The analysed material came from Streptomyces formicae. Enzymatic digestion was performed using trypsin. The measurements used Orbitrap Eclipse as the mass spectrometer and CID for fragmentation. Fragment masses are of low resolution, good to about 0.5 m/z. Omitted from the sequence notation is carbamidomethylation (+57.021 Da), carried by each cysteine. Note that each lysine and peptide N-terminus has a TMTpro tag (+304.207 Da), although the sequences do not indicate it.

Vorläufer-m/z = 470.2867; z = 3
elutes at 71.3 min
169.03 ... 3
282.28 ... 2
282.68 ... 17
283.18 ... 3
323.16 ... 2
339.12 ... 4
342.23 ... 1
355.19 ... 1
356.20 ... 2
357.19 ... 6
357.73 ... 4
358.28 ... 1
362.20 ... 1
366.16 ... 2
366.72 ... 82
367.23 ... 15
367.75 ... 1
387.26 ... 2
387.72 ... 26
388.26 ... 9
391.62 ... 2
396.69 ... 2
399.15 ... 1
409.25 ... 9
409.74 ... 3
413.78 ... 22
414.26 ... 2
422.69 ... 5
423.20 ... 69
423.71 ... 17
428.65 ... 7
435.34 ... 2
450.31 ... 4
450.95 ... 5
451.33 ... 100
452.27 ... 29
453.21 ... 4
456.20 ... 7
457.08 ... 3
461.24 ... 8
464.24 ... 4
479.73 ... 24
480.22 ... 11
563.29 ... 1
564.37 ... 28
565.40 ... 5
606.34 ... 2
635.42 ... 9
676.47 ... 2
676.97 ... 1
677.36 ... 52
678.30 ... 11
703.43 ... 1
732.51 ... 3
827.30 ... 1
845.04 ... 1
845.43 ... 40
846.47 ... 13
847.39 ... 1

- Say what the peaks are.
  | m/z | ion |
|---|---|
| 451.33 | y1+ +K |
| 564.37 | y2+ +I |
| 282.68 | y2++ |
| 635.42 | y3+ +A |
| 732.51 | y4+ +P |
| 366.72 | y4++ |
| 606.34 | b2+ +WD |
| 677.36 | b3+ +A |
| 387.72 | b4++ +P |
| 845.43 | b5+ +A |
| 423.20 | b5++ |
| 479.73 | b6++ +I |
| 414.26 | b5-H2O++ |
| 452.27 | y1+ M+1 |
| 565.40 | y2+ M+1 |
| 678.30 | b3+ M+1 |
| 846.47 | b5+ M+1 |

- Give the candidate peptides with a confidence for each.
  WDAPAIK
Match probability: 0.99

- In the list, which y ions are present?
  y1, y2, y3 and y4.

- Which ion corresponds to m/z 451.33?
  You are looking at y1+ at m/z 451.33, which corresponds to the last residue (K), charge 1+.